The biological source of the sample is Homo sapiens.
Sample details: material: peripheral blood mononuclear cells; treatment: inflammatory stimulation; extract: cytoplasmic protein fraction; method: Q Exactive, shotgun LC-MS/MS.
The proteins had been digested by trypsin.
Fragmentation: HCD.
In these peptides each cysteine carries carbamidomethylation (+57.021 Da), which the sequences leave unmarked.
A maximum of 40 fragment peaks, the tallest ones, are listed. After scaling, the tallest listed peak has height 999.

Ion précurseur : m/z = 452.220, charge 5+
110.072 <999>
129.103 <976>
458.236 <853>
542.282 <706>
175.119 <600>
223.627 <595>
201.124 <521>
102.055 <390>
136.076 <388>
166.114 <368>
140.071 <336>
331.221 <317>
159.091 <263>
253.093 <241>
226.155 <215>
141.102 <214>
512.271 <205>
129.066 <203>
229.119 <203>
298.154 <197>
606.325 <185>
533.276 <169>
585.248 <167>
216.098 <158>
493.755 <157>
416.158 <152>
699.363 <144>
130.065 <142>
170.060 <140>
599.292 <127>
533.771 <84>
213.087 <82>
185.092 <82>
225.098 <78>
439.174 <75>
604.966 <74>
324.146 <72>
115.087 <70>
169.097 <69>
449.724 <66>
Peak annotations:
175.119,y1 +R
331.221,y2 +R
166.114,y2(2+)
223.627,y3(2+) +D
458.236,y7(2+)
493.755,y8(2+) +A
542.282,y9(2+) +P
606.325,y10(2+) +K
699.363,y11(2+) +W
512.271,y12(3+) +H
604.966,y14(3+) +YD
229.119,b2 +VE
449.724,y7-NH3(2+)
533.276,y9-H2O(2+)
533.771,y9-NH3(2+)
201.124,a2
141.102,internal-PA-CO
169.097,internal-PA
225.098,internal-DH-CO
226.155,internal-KP
253.093,internal-DH
324.146,internal-HW
416.158,internal-YDH
439.174,internal-DHW
585.248,internal-PKEDD
102.055,E immonium
110.072,H immonium
136.076,Y immonium
159.091,W immonium
Best match: VETN[+0.9840]YDHWKPAPKEDDRR
ID confidence: 65%
Next best: VETNYDHWKPAPKEDDRR with an M+1 precursor (35%)
Observed mass: 2256.064 Da